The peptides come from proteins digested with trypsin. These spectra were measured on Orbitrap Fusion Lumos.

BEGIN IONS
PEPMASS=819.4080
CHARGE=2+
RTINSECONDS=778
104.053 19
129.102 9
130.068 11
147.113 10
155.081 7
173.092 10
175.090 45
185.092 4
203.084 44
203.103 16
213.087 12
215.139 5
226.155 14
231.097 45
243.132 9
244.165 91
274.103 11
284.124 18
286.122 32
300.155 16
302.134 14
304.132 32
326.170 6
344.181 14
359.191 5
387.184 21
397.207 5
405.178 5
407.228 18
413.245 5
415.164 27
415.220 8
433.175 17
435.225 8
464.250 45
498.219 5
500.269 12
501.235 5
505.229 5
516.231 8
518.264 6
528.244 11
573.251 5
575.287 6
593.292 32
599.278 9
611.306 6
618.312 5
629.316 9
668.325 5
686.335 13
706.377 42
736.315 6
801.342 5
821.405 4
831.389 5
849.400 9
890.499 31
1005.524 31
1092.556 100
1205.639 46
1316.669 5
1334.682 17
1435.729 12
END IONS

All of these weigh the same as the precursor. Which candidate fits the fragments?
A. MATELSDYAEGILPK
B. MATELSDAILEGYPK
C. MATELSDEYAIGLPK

Option B, MATELSDAILEGYPK. The counts of b and y ions that match are 11 for A, 15 for B and 11 for C.

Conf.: confident
Labelled peaks: 1092.556 y10 | 244.165 y2 | 1205.639 y11 | 175.090 a2 | 231.097 internal TE | 464.250 y4 | 203.084 b2 | 706.377 y6 | 304.132 b3 | 286.122 b3-H2O | 593.292 y5 | 1005.524 y9 | 890.499 y8 | 415.164 b4-H2O | 104.053 imm(M) | 284.124 internal ATE-H2O | 407.228 y3 | 1334.682 y12 | 433.175 b4 | 203.103 internal TE-CO | 300.155 internal DAI | 226.155 y2-H2O | 344.181 internal TEL | 302.134 internal ATE | 1435.729 y13 | 213.087 internal TE-H2O | 274.103 internal SDA | 528.244 b5-H2O | 173.092 internal AT | 147.113 y1 | 243.132 internal EL | 129.102 y1-H2O | 415.220 internal ATEL | 155.081 internal AT-H2O | 575.287 y5-H2O | 326.170 internal TEL-H2O | 801.342 b8-H2O | 405.178 a4 | 215.139 internal EL-CO | 1316.669 y12-H2O